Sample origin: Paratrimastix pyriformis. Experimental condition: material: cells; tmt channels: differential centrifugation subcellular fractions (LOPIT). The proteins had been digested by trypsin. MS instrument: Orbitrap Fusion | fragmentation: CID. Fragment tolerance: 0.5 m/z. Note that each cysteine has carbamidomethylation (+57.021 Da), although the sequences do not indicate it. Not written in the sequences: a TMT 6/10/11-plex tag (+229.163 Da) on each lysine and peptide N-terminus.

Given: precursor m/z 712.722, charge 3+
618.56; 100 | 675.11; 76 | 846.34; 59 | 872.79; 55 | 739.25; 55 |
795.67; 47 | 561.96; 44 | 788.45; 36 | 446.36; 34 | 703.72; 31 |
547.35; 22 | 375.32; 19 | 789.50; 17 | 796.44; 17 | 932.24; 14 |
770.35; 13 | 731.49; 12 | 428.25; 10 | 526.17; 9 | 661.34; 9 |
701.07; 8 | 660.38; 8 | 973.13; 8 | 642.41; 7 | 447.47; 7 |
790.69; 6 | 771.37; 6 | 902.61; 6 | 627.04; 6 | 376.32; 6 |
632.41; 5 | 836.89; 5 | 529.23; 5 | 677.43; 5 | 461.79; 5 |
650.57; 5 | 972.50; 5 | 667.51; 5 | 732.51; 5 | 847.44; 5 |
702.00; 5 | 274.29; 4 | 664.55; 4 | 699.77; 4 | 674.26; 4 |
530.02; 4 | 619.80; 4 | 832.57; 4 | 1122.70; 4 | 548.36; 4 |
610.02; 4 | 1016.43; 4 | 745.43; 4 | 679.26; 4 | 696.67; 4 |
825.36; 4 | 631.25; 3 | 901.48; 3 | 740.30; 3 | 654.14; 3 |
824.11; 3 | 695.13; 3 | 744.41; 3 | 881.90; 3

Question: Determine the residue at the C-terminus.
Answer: R = arginine.

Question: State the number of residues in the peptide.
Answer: Number of residues: 20.

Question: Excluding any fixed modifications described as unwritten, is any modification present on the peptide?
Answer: No reportable modification.

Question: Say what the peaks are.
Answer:
375.32 → y3
376.32 → y3 M+1
428.25 → y4-H2O
446.36 → y4
447.47 → y4 M+1
547.35 → y5
548.36 → y5 M+1
561.96 → b10 2+
618.56 → b11 2+
642.41 → y6-H2O
660.38 → y6
675.11 → b12 2+
703.72 → b13 2+
731.49 → y7
732.51 → y7 M+1
739.25 → b14 2+
770.35 → y17-H2O 2+ or y8-H2O
788.45 → y8
789.50 → y8 M+1
795.67 → b15 2+
846.34 → b16 2+
872.79 → y19 2+
932.24 → b18 2+
1122.70 → b10

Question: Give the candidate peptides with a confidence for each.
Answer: YDAGASGAEALLGALTATVR
Estimated probability: 99%

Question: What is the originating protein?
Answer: Importin N-terminal domain-containing protein (PAPYR_5789, A0ABQ8ULN6), residues 340 to 359.

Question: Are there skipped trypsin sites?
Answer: No.

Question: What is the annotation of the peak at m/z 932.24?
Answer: At m/z 932.24: b18 2+, corresponding to the first 18 residues (YDAGASGAEALLGALTAT), charge 2+.